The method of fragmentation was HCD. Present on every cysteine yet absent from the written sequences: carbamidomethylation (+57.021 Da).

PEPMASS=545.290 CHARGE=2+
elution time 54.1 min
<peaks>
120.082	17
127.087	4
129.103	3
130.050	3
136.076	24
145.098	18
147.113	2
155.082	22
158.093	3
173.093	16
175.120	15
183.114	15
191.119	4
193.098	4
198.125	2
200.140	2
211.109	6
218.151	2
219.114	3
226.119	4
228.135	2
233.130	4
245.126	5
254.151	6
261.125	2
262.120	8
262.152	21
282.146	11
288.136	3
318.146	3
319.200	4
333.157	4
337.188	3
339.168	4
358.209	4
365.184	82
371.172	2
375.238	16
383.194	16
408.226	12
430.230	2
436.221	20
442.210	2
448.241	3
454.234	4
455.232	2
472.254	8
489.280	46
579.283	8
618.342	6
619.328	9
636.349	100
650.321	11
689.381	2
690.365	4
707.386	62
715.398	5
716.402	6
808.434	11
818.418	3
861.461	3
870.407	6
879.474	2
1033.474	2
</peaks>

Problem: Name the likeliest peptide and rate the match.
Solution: (-17.03)-QVATAFNLSR [99%]

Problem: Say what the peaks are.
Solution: 636.35 -> y5 | 365.18 -> b4-H2O | 707.39 -> y6 | 489.28 -> y4 | 155.08 -> internal-AT-H2O | 262.15 -> y2 | 436.22 -> b5-H2O | 145.10 -> internal-AT-CO | 120.08 -> immonium F | 375.24 -> y3 | 383.19 -> b4 | 173.09 -> internal-AT | 175.12 -> y1 | 183.11 -> a2 | 282.15 -> b3 | 808.43 -> y7 | 619.33 -> y5-NH3 | 262.12 -> internal-FN | 472.25 -> y4-NH3 | 618.34 -> y5-H2O | 254.15 -> a3 | 211.11 -> b2 | 245.13 -> y2-NH3 | 193.10 -> b2-H2O | 191.12 -> internal-AF-CO | 454.23 -> b5 | 358.21 -> y3-NH3 | 333.16 -> internal-AFN | 690.37 -> y6-NH3 | 861.46 -> y8-H2O | 158.09 -> y1-NH3 | 219.11 -> internal-AF | 200.14 -> internal-NL-CO | 879.47 -> y8 | 228.14 -> internal-NL | 689.38 -> y6-H2O

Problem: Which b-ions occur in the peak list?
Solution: b2, b3, b4 and b5.